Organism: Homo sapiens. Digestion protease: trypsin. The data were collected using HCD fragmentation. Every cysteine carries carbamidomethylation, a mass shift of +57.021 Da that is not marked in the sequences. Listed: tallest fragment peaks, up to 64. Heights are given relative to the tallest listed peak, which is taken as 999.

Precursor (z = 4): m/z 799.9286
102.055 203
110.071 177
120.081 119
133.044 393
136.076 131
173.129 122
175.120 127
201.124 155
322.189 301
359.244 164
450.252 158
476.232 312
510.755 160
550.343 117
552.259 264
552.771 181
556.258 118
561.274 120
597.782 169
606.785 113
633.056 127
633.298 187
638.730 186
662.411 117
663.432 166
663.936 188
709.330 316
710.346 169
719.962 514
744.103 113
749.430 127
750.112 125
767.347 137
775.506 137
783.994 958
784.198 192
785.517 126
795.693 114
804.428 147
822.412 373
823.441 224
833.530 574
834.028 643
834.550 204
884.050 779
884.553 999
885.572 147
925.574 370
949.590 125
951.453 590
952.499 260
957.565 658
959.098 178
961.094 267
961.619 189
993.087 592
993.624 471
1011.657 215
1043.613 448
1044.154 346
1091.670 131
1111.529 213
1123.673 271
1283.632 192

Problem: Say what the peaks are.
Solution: 175.120 = y1; 359.244 = y3; 550.343 = y9++; 719.962 = y12++; 783.994 = y13++; 833.530 = y14++; 884.050 = y15++; 957.565 = y16++; 993.087 = y17++; 1043.613 = y18++; 749.430 = y19+++; 322.189 = b3; 450.252 = b4; 709.330 = b7; 822.412 = b8; 951.453 = b9; 476.232 = b9++; 925.574 = y16-CH4SO++; 961.094 = y17-CH4SO++; 173.129 = int SL-CO; 201.124 = int SL; 102.055 = Imm-E; 110.071 = Imm-H; 133.044 = Imm-C(cam); 834.028 = y14++ isotope; 884.553 = y15++ isotope

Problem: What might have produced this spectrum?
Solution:
1) ALHQGDSLECTAM[Oxidation]TVQILLKLDRLDLAR, probability 99%

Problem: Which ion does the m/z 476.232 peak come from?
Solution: Ion b9++ is the peak at m/z 476.232: the first 9 residues (ALHQGDSLE), charge 2+.

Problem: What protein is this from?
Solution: Coatomer subunit epsilon (COPE, O14579), residues 139 to 166.

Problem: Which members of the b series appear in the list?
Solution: b3, b4, b7, b8 and b9.

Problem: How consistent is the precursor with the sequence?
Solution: Since the calculated m/z is 799.9259, the error works out to +3.4 ppm.